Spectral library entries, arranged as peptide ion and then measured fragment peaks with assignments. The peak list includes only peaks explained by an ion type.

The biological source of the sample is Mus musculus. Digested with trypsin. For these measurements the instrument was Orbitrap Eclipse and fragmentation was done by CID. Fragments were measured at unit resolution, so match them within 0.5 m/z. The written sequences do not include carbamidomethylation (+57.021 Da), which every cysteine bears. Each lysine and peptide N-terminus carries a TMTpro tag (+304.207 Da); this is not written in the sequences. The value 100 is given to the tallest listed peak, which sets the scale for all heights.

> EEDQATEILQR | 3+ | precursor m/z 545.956
175.11; 12 [y1]
303.16; 37 [y2]
339.79; 13 [b3²⁺]
380.36; 27 [y6²⁺]
403.76; 48 [b4²⁺]
406.71; 14 [y7-H2O²⁺]
416.31; 78 [y3]
430.26; 9 [b5-H2O²⁺]
434.27; 15 [b1]
439.35; 80 [b5²⁺]
470.99; 24 [y8-H2O²⁺]
480.89; 51 [b6-H2O²⁺]
489.85; 57 [b6²⁺]
528.32; 18 [y9-H2O²⁺]
529.49; 55 [y4]
530.55; 11 [y4+i]
539.99; 10 [p-H2O³⁺]
554.42; 16 [b7²⁺]
601.90; 16 [y10²⁺ or b8-H2O²⁺]
610.89; 100 [b8²⁺]
658.45; 43 [y5]
659.30; 8 [y5+i]
667.47; 89 [b9²⁺]
678.31; 36 [b3]
731.37; 14 [b10²⁺]
759.46; 56 [y6]
760.50; 8 [y6+i]
806.31; 32 [b4]
812.52; 19 [y7-H2O]
830.54; 16 [y7]
877.41; 25 [b5]
1107.48; 8 [b7]
P(correct): 0.99